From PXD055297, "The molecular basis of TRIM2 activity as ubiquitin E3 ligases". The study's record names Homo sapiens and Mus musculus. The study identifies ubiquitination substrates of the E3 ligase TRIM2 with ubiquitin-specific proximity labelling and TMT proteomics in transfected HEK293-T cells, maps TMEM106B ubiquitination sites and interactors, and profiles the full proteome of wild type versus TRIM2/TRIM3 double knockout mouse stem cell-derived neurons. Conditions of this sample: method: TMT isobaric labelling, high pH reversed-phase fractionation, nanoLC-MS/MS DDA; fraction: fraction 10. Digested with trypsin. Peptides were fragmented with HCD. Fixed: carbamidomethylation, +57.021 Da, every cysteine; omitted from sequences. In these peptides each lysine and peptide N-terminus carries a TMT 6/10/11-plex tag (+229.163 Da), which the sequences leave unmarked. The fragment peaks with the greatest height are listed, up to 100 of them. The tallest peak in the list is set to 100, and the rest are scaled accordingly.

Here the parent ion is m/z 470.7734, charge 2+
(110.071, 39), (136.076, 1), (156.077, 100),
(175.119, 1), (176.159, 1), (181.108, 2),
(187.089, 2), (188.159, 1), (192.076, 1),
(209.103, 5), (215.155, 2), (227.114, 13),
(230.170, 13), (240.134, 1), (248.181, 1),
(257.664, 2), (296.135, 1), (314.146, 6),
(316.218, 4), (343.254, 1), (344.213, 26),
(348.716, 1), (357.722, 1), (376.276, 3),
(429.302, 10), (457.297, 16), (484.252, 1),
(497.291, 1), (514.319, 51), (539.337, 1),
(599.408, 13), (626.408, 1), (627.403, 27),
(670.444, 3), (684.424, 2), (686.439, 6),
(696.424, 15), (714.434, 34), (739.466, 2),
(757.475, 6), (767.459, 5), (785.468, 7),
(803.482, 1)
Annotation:
Imm-H 110.07
y1 156.08
y2-H2O 209.10
y2 227.11
whole tag 230.17
y3-H2O 296.14
y3 314.15
a1 316.22
b1 344.21
a2 429.30
b2 457.30
y5 484.25
b3-NH3 497.29
b3 514.32
a4 599.41
b4 627.40
a5 686.44
b5-H2O 696.42
b5 714.43
a6 757.48
b6-H2O 767.46
b6 785.47
Peptide matches:
1. NIGISAH, probability 0.99
Molecular formula: C38[13C]4H70N11[15N]O12
Monoisotopic mass: 939.5341 Da
Precursor error: -1.9 ppm
Bond coverage: 6 of 6
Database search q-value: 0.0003
Precursor neutral mass: 939.532 Da
Peptide ends: one end was not made by the enzyme
Stretches of unproven order: none